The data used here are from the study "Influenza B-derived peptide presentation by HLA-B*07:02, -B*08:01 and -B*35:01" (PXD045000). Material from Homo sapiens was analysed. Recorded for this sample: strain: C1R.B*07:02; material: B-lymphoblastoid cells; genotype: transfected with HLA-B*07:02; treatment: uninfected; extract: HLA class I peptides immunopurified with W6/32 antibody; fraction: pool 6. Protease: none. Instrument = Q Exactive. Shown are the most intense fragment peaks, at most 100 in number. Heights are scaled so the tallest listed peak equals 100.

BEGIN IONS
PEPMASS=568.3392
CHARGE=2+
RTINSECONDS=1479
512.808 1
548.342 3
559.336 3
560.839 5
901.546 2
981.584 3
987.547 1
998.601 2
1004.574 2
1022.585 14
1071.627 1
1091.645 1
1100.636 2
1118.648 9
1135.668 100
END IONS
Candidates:
#1 HPRTGRLVSL: strong
Modified residues: none | Formula: C49H86N18O13 | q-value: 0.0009 | Protein match: Neuralized-like protein 4 (NEURL4, Q96JN8) | Position in protein: 45-54 | Species: Homo sapiens | Stretches of unproven order: R3-S9
Interpreted peaks: 559.336 is precursor-H2O(2+) | 901.546 is y8 | 981.584 is y9-NH3 | 987.547 is b9-NH3 | 998.601 is y9 | 1004.574 is b9 | 1135.668 is precursor